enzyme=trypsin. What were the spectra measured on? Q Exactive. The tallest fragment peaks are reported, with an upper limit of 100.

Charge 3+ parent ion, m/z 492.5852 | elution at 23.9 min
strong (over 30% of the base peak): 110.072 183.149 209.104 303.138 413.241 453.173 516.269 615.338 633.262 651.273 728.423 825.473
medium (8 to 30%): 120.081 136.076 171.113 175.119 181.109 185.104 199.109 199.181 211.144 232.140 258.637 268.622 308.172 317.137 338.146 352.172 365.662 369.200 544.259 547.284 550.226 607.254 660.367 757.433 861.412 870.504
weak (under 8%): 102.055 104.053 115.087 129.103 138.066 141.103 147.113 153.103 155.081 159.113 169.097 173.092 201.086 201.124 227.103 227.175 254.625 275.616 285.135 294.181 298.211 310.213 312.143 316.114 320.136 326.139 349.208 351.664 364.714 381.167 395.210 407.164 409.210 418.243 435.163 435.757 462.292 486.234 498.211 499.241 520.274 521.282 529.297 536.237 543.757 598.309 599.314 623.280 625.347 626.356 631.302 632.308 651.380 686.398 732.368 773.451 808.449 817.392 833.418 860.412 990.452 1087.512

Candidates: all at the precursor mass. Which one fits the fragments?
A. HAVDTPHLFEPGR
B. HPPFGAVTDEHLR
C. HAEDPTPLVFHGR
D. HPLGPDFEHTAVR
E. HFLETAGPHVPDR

Option C: HAEDPTPLVFHGR. The counts of b and y ions that match are 4 for A, 2 for B, 20 for C, 1 for D and 3 for E.

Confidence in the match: 0.99
Peak labels:
| m/z | ion |
|---|---|
| 453.173 | b4 |
| 825.473 | y7 |
| 615.338 | y5 |
| 516.269 | y4 |
| 110.072 | immonium H |
| 633.262 | b6-H2O |
| 651.273 | b6 |
| 183.149 | int PL-CO |
| 728.423 | y6 |
| 209.104 | b2 |
| 413.241 | y7^2 |
| 211.144 | int PL |
| 369.200 | y3 |
| 861.412 | b8 |
| 232.140 | y2 |
| 365.662 | b7-H2O^2 |
| 550.226 | b5 |
| 175.119 | y1 |
| 120.081 | immonium F |
| 258.637 | y4^2 |
| 185.104 | y3^2 |
| 181.109 | a2 |
| 317.137 | b6-H2O^2 |
| 171.113 | int PT-CO |
| 308.172 | y5^2 |
| 352.172 | y3-NH3 |
| 338.146 | b3 |
| 199.109 | int PT |
| 320.136 | b3-H2O |
| 285.135 | int FH |
| 435.163 | b4-H2O |
| 808.449 | y7-NH3 |
| 102.055 | immonium E |
| 598.309 | y5-NH3 |
| 275.616 | b5^2 |
| 316.114 | int AED |
| 499.241 | y4-NH3 |
| 623.280 | a6 |
| 833.418 | a8 |
| 364.714 | y6^2 |
| 173.092 | int AE-CO |
| 310.213 | int PLV |
| 326.139 | b6^2 |
| 201.086 | int AE |
Likely co-fragmented peptide: IIAAGANVVR (2+), giving b2 227.175, b3 298.211, y7 686.398, y8 757.433, y9 870.504